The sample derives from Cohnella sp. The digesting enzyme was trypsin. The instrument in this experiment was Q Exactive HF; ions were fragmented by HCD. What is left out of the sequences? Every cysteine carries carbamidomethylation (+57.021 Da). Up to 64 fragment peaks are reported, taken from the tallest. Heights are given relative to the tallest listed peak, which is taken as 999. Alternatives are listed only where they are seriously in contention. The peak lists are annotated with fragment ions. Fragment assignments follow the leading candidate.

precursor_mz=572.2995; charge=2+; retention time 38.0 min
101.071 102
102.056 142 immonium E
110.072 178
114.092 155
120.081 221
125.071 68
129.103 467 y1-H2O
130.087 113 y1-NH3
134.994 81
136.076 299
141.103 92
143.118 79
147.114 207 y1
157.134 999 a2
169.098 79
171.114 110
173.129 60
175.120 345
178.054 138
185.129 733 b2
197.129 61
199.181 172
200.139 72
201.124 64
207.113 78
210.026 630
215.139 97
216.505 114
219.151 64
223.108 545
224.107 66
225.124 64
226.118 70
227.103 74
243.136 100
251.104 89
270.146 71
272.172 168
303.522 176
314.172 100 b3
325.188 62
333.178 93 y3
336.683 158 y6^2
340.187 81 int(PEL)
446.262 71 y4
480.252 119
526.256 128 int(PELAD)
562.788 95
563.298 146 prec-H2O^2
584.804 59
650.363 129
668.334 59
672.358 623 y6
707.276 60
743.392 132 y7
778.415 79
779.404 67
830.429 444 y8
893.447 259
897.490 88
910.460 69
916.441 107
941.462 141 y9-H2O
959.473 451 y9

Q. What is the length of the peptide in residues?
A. 11 residues in total.

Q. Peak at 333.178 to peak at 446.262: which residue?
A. gap=113.084; residue=leucine or isoleucine (L/I); residue mass=113.084

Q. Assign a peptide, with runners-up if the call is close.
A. ALESAPELADK, probability 99%

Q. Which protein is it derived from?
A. Superoxide dismutase (KB449_25330, A0ABT6TNJ4, Cohnella hashimotonis), residues 42 to 52.

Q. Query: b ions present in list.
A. b2 and b3.